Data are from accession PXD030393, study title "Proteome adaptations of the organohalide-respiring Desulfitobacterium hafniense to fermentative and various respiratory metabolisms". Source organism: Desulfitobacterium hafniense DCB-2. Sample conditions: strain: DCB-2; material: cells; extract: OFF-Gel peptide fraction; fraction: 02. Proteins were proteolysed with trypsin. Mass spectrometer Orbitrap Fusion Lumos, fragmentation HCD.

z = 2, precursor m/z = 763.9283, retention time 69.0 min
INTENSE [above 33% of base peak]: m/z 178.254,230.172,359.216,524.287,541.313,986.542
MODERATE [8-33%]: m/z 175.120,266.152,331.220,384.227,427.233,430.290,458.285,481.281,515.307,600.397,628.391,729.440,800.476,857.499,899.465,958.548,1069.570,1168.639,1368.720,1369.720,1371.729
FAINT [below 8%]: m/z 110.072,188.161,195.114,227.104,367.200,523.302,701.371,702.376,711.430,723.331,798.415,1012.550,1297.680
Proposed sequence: (+229.16)-EVGLTAGEPPATR
Est. probability: 99%
Monoisotopic mass: 1525.8303 Da
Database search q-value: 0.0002
Neutral mass: 1525.842 Da
Order taken from the database: P9-T12
Explained peaks: 175.120 [y1], 195.114 [internal PP], 227.104 [internal EP], 230.172 [intact tag], 266.152 [internal PPA], 331.220 [a1], 359.216 [b1], 367.200 [internal PPAT], 427.233 [y4-NH3], 430.290 [a2], 458.285 [b2], 515.307 [b3], 523.302 [y5-H2O], 524.287 [y5-NH3], 541.313 [y5], 600.397 [a4], 628.391 [b4], 711.430 [b5-H2O], 729.440 [b5], 798.415 [y8], 800.476 [b6], 857.499 [b7], 899.465 [y9], 958.548 [a8], 986.542 [b8], 1012.550 [y10], 1069.570 [y11], 1168.639 [y12]